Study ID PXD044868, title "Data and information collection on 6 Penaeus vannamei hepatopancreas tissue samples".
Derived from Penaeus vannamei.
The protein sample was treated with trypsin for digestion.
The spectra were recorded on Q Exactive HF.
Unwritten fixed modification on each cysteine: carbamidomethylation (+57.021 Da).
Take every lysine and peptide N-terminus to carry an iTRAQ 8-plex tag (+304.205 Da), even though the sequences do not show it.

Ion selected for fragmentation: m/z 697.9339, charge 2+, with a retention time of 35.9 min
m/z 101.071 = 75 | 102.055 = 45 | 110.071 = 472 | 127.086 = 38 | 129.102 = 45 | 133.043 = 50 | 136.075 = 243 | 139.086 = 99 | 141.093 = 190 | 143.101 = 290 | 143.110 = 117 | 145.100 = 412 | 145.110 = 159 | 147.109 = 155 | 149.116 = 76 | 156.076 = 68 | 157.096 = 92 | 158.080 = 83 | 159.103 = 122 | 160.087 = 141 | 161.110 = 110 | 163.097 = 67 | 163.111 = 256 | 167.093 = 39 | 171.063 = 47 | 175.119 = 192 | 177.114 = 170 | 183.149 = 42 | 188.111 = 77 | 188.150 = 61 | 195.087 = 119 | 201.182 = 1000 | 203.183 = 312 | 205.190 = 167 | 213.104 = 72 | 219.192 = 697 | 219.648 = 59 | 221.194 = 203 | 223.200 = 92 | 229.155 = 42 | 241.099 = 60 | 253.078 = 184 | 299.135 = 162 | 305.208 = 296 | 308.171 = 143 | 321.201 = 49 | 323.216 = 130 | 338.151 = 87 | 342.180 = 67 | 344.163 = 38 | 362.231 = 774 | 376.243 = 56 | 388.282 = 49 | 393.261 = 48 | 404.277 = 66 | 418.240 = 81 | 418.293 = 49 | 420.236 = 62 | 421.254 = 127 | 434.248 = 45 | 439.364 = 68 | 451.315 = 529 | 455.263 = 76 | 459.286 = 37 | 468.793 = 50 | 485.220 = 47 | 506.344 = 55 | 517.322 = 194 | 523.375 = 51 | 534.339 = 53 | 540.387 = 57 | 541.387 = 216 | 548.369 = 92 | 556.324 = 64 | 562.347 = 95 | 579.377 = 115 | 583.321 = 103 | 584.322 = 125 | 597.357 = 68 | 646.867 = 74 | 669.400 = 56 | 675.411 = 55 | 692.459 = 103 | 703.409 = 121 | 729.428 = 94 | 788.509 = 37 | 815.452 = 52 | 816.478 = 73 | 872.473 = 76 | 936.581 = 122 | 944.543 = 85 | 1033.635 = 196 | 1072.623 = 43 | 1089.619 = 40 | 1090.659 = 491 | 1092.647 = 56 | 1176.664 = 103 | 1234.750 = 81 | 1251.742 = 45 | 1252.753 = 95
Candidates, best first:
1. GPPFLQK, probability 80%
2. something unlisted, probability 20%
Fragment ions:
b1: 362.231
y1: 451.315
y6: 1033.635
y6++: 517.322
y5: 936.581
b4: 703.409
y2: 579.377
y3: 692.459
y2-NH3: 562.347
b6: 944.543
Q immonium: 101.071
b5: 816.478
a4: 675.411
y5++: 468.793
b2: 459.286